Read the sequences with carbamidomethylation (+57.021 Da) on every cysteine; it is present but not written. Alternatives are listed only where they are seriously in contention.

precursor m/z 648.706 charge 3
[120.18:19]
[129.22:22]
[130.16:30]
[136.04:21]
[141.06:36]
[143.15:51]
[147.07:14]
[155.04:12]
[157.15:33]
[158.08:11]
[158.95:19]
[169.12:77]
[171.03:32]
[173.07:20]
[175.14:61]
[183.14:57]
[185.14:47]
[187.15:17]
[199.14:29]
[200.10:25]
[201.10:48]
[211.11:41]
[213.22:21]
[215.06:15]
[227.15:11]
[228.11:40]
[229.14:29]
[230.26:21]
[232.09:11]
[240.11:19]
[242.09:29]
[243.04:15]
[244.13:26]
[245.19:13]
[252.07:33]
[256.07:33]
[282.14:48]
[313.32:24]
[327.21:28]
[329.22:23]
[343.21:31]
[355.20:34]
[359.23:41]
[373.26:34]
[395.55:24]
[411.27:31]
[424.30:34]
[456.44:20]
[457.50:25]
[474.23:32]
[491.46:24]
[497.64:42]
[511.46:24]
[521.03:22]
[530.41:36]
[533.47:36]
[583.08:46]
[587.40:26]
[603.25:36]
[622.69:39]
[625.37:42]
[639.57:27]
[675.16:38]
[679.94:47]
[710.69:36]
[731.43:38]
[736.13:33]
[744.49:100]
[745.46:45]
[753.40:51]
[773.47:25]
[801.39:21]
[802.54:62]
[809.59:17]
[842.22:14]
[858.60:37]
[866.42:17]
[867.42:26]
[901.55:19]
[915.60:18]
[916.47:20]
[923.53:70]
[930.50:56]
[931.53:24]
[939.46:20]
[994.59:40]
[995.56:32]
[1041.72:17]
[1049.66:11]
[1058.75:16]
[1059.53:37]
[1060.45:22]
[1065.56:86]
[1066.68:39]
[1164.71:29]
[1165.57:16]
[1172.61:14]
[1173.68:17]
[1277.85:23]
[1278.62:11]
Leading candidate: AATPAIAALVAAGIQHDVVR (0.99)
Modifications: none | Intensity explained: 34% | Observed mass: 1943.096 Da | Order not fixed by the main ion series: A5-I6, H16-D17
Fragment assignments:
- b2, 143.15
- y1-H2O, 157.15
- y1, 175.14
- y3++, 187.15
- b3, 244.13
- y5++, 313.32
- y3, 373.26
- y14+++, 474.23
- b12++, 511.46
- y10++, 533.47
- y11++, 583.08
- b14-H2O++, 587.40
- y5, 625.37
- y12++, 639.57
- y13++, 675.16
- y14++, 710.69
- y6, 753.40
- y16++, 802.54
- y7, 866.42
- y18++, 901.55
- y8, 923.53
- y9, 994.59
- y9 iso1, 995.56
- y10, 1065.56
- y10 iso1, 1066.68
- y11, 1164.71
- y11 iso1, 1165.57
- b14-H2O, 1173.68
- y12, 1277.85

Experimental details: The sample derives from Mycolicibacterium smegmatis. Digest: trypsin. Tandem mass spectra were obtained on Orbitrap Fusion. Expect fragment mass errors of up to 0.5 m/z.